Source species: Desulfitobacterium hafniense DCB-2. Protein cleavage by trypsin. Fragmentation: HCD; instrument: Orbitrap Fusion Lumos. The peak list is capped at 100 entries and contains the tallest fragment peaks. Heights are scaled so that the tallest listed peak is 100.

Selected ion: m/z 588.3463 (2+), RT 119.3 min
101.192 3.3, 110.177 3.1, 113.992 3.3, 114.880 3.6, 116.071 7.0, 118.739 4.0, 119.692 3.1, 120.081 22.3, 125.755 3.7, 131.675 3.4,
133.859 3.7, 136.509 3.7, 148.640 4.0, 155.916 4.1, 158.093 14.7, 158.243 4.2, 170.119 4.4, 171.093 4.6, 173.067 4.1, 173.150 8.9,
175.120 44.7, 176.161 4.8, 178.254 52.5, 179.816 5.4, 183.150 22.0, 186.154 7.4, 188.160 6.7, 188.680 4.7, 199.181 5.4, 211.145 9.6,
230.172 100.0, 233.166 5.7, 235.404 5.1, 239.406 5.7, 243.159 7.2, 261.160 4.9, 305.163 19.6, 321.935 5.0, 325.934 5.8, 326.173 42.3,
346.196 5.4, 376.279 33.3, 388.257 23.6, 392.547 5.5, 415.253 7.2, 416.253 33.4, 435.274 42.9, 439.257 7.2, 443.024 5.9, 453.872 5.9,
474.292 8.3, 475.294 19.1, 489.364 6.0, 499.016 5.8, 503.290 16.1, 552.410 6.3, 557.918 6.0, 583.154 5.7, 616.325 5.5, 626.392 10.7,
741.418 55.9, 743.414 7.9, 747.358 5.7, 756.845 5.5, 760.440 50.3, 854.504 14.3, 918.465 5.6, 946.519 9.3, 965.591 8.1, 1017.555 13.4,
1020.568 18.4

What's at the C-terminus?
The residue is arginine (R).

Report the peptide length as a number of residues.
Length: 7 residues.

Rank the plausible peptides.
1. [+229.1629]-WPLDLFR: strong, 85%

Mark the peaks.
- y1, 175.120
- y3, 435.274
- y6, 760.440
- b1, 416.253
- b3, 626.392
- b4, 741.418
- b5, 854.504
- y1-NH3, 158.093
- y2-NH3, 305.163
- y6-NH3, 743.414
- a1, 388.257
- int PLD, 326.173
- int PLDL, 439.257
- immonium F, 120.081
- cleaved tag, 230.172

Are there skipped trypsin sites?
The peptide contains none.

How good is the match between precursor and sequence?
Taking 588.3424 as the calculated m/z, the error equals +6.7 ppm.

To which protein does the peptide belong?
Alpha-1,4 glucan phosphorylase (Dhaf_3199, B8G1G6), residues 367 to 373.

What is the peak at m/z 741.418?
Identity of m/z 741.418: b4 - the first 4 residues (WPLD), charge 1+.